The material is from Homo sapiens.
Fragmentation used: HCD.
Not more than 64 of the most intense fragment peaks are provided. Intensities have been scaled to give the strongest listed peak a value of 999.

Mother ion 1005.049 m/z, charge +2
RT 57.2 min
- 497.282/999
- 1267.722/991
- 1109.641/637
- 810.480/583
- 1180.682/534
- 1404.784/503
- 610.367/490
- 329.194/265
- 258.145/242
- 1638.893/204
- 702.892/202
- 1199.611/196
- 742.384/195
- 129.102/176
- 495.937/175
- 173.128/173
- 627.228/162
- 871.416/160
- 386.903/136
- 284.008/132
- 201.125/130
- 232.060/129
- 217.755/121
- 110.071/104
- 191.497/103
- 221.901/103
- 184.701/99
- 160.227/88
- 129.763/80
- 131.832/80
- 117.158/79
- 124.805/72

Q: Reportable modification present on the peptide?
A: No modification to report.

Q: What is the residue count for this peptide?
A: A total of 19 residues.

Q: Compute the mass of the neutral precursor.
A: 2008.083 Da, where the mass equals 2 times (m/z − 1.00728).

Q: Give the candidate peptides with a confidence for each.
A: SIGISFHSAWLTVLPAPGR
P(correct): 0.99

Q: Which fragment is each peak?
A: 329.19 [y3], 497.28 [y5], 610.37 [y6], 810.48 [y8], 1109.64 [y10], 1180.68 [y11], 1267.72 [y12], 1404.78 [y13], 702.89 [y13++], 1638.89 [y15], 201.13 [b2], 258.15 [b3], 742.38 [b7], 1199.61 [b11], 173.13 [a2], 110.07 [imm H]

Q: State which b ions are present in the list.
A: b2, b3, b7 and b11.

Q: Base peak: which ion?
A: Assignment for m/z 497.282: y5, i.e. the last 5 residues (PAPGR), charge 1+.